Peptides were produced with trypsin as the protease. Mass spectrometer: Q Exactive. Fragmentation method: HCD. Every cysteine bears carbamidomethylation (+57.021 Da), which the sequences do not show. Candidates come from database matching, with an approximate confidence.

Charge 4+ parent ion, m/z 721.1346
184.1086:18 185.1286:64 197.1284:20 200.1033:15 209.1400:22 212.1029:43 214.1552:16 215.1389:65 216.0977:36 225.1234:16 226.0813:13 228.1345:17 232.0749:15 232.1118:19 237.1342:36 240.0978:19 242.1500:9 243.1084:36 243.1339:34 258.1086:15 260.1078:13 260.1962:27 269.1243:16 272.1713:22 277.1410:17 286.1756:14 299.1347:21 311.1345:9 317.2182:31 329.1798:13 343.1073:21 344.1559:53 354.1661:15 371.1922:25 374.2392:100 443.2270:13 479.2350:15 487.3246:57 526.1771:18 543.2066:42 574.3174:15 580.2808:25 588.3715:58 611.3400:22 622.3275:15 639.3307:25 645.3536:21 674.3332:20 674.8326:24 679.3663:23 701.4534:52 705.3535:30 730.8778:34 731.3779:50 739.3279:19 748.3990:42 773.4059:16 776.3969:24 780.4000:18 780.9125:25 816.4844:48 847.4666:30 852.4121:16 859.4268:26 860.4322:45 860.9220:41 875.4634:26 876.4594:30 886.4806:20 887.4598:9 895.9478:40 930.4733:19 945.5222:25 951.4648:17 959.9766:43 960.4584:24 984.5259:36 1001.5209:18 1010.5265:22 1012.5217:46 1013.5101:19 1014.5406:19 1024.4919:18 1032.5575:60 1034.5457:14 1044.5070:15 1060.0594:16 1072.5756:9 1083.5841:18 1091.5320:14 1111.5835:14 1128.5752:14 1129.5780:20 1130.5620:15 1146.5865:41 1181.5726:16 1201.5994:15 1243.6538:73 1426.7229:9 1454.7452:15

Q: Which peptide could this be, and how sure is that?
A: LATNQVHVHRPTFHPNSEDLTLGGIK
Probability correct: 99%

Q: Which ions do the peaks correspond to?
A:
185.1286	b2
228.1345	internal-LGG
260.1962	y2
286.1756	b3
299.1347	internal-PNS
317.2182	y3
329.1798	internal-TLGG
344.1559	internal-TNQ
374.2392	y4
443.2270	internal-TNQV
479.2350	internal-NQVH
487.3246	y5
543.2066	internal-PNSED
588.3715	y6
622.3275	y12^2+
701.4534	y7
816.4844	y8
945.5222	y9
1001.5209	y18-NH3^2+
1014.5406	y10-H2O
1032.5575	y10
1129.5780	y11-NH3
1146.5865	y11
1243.6538	y12

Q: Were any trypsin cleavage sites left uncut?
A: Zero.

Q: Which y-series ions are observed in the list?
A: y2, y3, y4, y5, y6, y7, y8, y9, y10, y11 and y12.